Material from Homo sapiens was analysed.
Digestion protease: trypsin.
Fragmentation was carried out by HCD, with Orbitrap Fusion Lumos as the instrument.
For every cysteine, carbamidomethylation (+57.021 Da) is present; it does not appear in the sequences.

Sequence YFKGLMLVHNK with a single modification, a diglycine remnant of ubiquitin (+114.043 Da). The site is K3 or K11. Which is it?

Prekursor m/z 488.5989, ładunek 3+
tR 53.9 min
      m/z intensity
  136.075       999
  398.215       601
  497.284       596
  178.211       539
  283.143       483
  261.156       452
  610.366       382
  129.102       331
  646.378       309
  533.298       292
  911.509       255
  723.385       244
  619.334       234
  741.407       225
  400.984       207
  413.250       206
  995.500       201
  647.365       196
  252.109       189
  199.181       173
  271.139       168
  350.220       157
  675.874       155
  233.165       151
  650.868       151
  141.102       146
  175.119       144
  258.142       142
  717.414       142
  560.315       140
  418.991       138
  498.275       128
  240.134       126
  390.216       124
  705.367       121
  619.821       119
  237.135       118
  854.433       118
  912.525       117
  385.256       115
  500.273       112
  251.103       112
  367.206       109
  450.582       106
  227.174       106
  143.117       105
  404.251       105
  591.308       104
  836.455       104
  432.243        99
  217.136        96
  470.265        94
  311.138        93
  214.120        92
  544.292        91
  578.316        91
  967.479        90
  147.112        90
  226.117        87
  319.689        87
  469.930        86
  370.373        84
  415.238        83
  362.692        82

Modified at K3: YFK[GG]GLMLVHNK. A fit to y3 at 398.215, y4 at 497.284 and y5 at 610.366 is obtained with K3 and not with K11.

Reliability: very high, 99%
Labelled peaks:
| m/z | ion |
|---|---|
| 136.075 | imm Y |
| 398.215 | y3 |
| 497.284 | y4 |
| 283.143 | a2 |
| 261.156 | y2 |
| 610.366 | y5 |
| 129.102 | y1-H2O |
| 911.509 | y8 |
| 723.385 | b5 |
| 741.407 | y6 |
| 413.250 | K[GG]GL internal |
| 252.109 | HN internal |
| 350.220 | LVH internal |
| 650.868 | y10++ |
| 560.315 | FK[GG]GL internal |
| 390.216 | FK[GG] internal |
| 705.367 | b5-H2O |
| 237.135 | VH internal |
| 854.433 | b6 |
| 311.138 | b2 |
| 544.292 | K[GG]GLM internal |
| 147.112 | y1 |
| 415.238 | GLML internal |
| 362.692 | y6-NH3++ |